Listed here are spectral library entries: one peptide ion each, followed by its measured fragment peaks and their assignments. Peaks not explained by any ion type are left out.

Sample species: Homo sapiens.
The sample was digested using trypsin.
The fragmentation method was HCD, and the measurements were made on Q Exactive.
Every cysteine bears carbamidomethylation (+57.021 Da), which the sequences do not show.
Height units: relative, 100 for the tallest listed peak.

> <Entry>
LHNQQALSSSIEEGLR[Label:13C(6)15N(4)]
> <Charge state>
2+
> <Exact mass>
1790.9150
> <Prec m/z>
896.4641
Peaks
101.0713: 8 <Imm-Q>
102.0555: 6 <Imm-E>
110.0716: 37 <Imm-H>
185.1276: 16 <y1+>
223.1549: 18 <a2+>
243.1080: 8 <internal NQ>
251.1498: 100 <b2+>
252.1095: 11 <internal HN>
347.1833: 5 <b3-H2O+>
348.1650: 7 <b3-NH3+>
355.2330: 16 <y3+>
365.1928: 18 <b3+>
371.1667: 5 <internal NQQ>
484.2734: 11 <y4+>
493.2528: 14 <b4+>
508.2225: 5 <internal HNQQ>
613.3126: 6 <y5+>
621.3132: 10 <b5+>
675.3216: 6 <b6-NH3+>
692.3500: 14 <b6+>
805.4242: 5 <b7+>
813.4365: 6 <y7+>
831.4078: 6 <y15-NH3++>
839.9218: 13 <y15++>
840.4191: 15 <y15++ isotope>
887.9368: 8 <p-NH3++>
900.4655: 19 <y8+>
987.4961: 32 <y9+>
1100.5792: 27 <y10+>
1171.6196: 37 <y11+>
1282.6289: 7 <y12-NH3+>
1299.6750: 22 <y12+>
1410.6930: 5 <y13-NH3+>
1427.7266: 17 <y13+>
1524.7385: 7 <y14-NH3+>
1541.7710: 38 <y14+>
//
Conf.: 99%

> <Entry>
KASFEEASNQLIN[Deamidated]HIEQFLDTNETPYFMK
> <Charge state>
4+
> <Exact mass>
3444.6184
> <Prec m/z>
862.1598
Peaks
101.0712: 19 <Imm-Q>
102.0552: 15 <Imm-E>
110.0714: 17 <Imm-H>
120.0808: 100 <Imm-F>
129.1022: 37 <y1-H2O+>
130.0861: 11 <y1-NH3+>
136.0754: 12 <Imm-Y>
147.1125: 23 <y1+>
216.0979: 13 <internal TN>
225.0977: 12 <internal N[Deamidated]H-CO>
226.0819: 10 <internal NE-H2O>
244.0919: 12 <internal NE>
253.0932: 12 <internal N[Deamidated]H>
261.1231: 24 <y2-NH3+>
278.1525: 23 <y2+>
366.1777: 13 <internal IN[Deamidated]H>
408.1898: 27 <y3-NH3+>
425.2194: 28 <y3+>
546.7502: 14 <b10++>
563.2817: 12 <b5+>
623.2743: 11 <y10++>
685.3351: 77 <y5+>
692.3203: 17 <b6+>
763.3542: 16 <b7+>
785.8784: 12 <b14++>
786.3822: 43 <y6+>
850.3932: 13 <b8+>
898.4237: 10 <b16-NH3++>
906.9396: 12 <b16++>
915.4251: 24 <y7+>
962.4596: 11 <b17-NH3++>
970.9703: 24 <b17++>
1029.4695: 17 <y8+>
1044.5115: 16 <b18++>
1092.4969: 17 <b10+>
1205.5776: 11 <b11+>
1228.5260: 11 <y10-NH3+>
1245.5413: 16 <y10+>
1318.6603: 14 <b12+>
//
Conf.: 95%